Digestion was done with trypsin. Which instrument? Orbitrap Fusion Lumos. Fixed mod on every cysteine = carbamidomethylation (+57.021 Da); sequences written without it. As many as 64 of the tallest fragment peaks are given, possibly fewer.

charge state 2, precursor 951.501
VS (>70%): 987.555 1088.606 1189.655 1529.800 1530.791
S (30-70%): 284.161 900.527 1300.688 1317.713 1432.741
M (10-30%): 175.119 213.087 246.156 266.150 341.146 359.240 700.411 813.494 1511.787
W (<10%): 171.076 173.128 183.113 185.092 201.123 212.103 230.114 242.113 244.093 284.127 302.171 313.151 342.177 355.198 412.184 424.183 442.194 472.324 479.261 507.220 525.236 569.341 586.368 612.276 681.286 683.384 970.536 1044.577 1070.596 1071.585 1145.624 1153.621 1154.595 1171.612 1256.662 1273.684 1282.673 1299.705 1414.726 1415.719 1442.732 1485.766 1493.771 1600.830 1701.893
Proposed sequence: ISTAPDQTTSSINNIIAR
Reliability: 99%
Alternatives: none
Mods: none | Molecular formula: C79H136N24O30 | Monoisotopic mass: 1900.9854 Da | Protein: DUF4795 domain-containing protein (g.27942, A0A1B6GVF0) | Position in protein: 233-250 | Observed mass: 1900.987 Da
Fragment assignments: a2 = 173.128, y1 = 175.119, b2-H2O = 183.113, internal PD-CO = 185.092, b2 = 201.123, internal QT-H2O = 212.103, internal PD = 213.087, internal QT = 230.114, internal DQ = 244.093, y2 = 246.156, internal APD = 284.127, b3-H2O = 284.161, b3 = 302.171, internal PDQ = 341.146, internal INN = 342.177, b4-H2O = 355.198, y3 = 359.240, internal APDQ = 412.184, internal PDQT = 442.194, y4 = 472.324, y5-NH3 = 569.341, y5 = 586.368, y6-NH3 = 683.384, y6 = 700.411, y7 = 813.494, y8 = 900.527, y9-NH3 = 970.536, y9 = 987.555, y10-H2O = 1070.596, y10-NH3 = 1071.585, y10 = 1088.606, y11 = 1189.655, y12-H2O = 1299.705, y12-NH3 = 1300.688, y12 = 1317.713, y13-H2O = 1414.726, y13-NH3 = 1415.719, y13 = 1432.741, y14-H2O = 1511.787, y14 = 1529.800, y14 13C = 1530.791, y15 = 1600.830